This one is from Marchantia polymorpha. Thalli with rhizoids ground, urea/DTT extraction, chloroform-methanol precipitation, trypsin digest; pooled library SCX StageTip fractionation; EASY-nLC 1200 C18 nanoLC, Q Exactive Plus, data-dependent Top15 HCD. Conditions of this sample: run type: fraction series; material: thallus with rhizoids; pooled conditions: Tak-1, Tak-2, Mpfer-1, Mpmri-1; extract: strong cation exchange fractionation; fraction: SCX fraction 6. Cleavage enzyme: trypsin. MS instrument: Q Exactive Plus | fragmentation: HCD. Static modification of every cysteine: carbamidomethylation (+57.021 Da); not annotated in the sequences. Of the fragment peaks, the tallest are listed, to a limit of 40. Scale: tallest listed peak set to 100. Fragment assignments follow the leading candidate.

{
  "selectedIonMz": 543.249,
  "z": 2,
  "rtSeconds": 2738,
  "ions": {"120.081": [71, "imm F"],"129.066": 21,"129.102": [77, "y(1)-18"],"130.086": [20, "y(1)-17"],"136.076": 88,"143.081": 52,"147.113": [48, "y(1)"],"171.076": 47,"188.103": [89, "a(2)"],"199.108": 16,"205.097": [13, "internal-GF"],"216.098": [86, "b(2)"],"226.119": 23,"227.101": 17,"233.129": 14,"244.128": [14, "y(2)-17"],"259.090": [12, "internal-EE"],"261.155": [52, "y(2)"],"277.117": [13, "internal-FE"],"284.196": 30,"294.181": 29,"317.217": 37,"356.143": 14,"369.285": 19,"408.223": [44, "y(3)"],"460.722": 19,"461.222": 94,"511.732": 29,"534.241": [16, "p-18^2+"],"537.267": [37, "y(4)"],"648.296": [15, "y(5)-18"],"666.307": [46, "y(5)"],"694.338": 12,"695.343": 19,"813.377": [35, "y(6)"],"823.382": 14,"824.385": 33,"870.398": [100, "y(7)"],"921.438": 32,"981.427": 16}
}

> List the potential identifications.
NTGFEEFNK
ID confidence: confident, 99%

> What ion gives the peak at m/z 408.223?
The peak at m/z 408.223 belongs to y(3), i.e. the last 3 residues (FNK), charge 1+.

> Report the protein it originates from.
Dienelactone hydrolase domain-containing protein (AXG93_1130s1530, A0A176VGA9), residues 264 to 272; the same sequence is also encoded elsewhere (other genes: 1).

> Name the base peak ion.
The m/z 870.398 peak is y(7), meaning the last 7 residues (GFEEFNK), charge 1+.

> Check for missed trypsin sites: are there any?
None were missed.